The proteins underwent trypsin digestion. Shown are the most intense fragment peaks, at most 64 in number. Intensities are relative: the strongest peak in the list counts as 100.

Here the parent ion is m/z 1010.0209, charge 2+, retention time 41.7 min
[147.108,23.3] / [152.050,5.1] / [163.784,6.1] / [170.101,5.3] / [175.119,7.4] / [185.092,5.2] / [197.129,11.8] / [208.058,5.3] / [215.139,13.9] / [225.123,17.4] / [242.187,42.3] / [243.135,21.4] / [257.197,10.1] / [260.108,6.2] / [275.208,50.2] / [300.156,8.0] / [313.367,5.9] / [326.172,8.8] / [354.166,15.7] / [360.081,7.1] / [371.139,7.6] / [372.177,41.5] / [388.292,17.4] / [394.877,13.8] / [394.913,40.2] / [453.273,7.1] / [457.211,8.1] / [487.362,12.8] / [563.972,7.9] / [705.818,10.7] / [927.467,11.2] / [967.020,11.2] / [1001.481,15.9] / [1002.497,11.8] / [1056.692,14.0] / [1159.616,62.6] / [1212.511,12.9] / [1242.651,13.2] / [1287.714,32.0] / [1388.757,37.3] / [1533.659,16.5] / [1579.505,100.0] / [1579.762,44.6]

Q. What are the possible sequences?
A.
1. ELEMQTKDEEVAEVLKK (confidence 0.99)

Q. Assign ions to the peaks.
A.
  215.139 a2
  225.123 b2-H2O
  243.135 b2
  257.197 y2-H2O
  275.208 y2
  300.156 int EVA
  354.166 b3-H2O
  372.177 b3
  388.292 y3
  487.362 y4
  1159.616 y10
  1287.714 y11
  1388.757 y12